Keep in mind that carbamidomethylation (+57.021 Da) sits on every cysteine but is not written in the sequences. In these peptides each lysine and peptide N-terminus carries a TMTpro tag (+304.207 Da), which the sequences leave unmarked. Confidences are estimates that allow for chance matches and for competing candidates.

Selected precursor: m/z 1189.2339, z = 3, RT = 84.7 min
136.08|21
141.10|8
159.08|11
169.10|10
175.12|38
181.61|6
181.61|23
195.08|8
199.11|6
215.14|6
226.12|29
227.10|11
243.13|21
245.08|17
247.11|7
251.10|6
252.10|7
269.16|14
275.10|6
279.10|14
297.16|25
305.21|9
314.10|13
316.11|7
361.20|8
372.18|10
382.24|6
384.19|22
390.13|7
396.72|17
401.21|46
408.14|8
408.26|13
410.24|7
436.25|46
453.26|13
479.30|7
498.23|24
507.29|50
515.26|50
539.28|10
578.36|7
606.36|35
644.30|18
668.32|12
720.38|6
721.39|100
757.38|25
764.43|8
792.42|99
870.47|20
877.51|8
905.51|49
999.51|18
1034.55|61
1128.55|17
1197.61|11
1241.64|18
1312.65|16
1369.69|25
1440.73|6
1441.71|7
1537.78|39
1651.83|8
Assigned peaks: 175.12: y1 +R, 401.21: y3 +PE, 515.26: y4 +N, 644.30: y5 +E, 757.38: y6 +L, 870.47: y7 +I, 999.51: y8 +E, 1128.55: y9 +E, 1241.64: y10 +L, 1369.69: y12 +GA, 1440.73: y13 +A, 1537.78: y14 +P, 1651.83: y15 +N, 436.25: b1 +M, 507.29: b2 +A, 606.36: b3 +V, 721.39: b4 +D, 792.42: b5 +A, 905.51: b6 +L, 1034.55: b7 +E, 1197.61: b8 +Y, 384.19: y3-NH3, 498.23: y4-NH3, 408.26: a1, 479.30: a2, 578.36: a3, 764.43: a5, 877.51: a6, 141.10: PA-CO internal, 159.08: SA internal, 169.10: PA internal, 199.11: PE-CO internal, 215.14: LE-CO internal, 226.12: PAG internal, 227.10: PE internal, 243.13: LE internal, 245.08: DE internal, 251.10: YD-CO internal, 279.10: YD internal, 297.16: PAGA internal, 316.11: AED internal, 372.18: LEE internal, 390.13: EYD-H2O internal, 408.14: EYD internal, 410.24: PAGAL internal, 539.28: PAGALE internal, 136.08: imm. Y, 305.21: intact tag
Leading candidate: MAVDALEYDESAEDANPAGALEEILENPER - very strong
Error: +1.7 ppm | Bonds covered: 21 of 29 | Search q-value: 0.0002 | Protein's organism: Homo sapiens | Stretches of unproven order: D9-A15, G19-A20, P28-E29

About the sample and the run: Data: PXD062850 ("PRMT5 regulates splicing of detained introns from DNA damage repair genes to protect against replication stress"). Taxonomy: Homo sapiens. Sample details: material: Merkel cell carcinoma cells. The digesting enzyme was trypsin. Data were collected with HCD fragmentation on Orbitrap Eclipse.